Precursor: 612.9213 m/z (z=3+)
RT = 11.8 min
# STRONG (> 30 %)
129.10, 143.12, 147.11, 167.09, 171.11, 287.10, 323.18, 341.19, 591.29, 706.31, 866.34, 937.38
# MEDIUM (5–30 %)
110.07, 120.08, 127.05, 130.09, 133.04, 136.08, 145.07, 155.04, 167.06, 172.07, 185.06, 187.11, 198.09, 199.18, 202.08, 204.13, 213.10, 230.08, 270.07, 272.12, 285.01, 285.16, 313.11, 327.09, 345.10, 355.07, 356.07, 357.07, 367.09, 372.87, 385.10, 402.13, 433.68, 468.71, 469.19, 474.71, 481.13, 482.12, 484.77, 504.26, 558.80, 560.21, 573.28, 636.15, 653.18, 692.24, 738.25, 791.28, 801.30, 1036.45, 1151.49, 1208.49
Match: IGNDDNGDVAC[+57.0215]DSYH[+57.0215]K
Match confidence: 0.75
Other candidates: anything else - 0.25
Annotation:
m/z 110.07: immonium H
m/z 129.10: y1-18
m/z 130.09: y1-17
m/z 133.04: immonium C(cam)
m/z 136.08: immonium Y
m/z 143.12: a2
m/z 147.11: y1
m/z 171.11: b2
m/z 172.07: GN internal
m/z 202.08: ND-28 internal
m/z 230.08: ND internal
m/z 272.12: GDV internal
m/z 285.16: b3
m/z 287.10: GND internal
m/z 323.18: y2-18
m/z 341.19: y2
m/z 345.10: NDD internal
m/z 402.13: GNDD internal
m/z 433.68: y6^2
m/z 469.19: y7^2
m/z 504.26: y3
m/z 560.21: DSYH[+57.0215] internal
m/z 573.28: y4-18
m/z 591.29: y4
m/z 706.31: y5
m/z 801.30: b8
m/z 866.34: y6
m/z 937.38: y7
m/z 1036.45: y8
m/z 1151.49: y9
m/z 1208.49: y10

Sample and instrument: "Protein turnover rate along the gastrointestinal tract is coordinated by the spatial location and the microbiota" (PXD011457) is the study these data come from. Source species: Mus musculus. Conditions of this sample: fraction: SAX fraction pH 3. Enzyme: trypsin. Fragmentation used: HCD.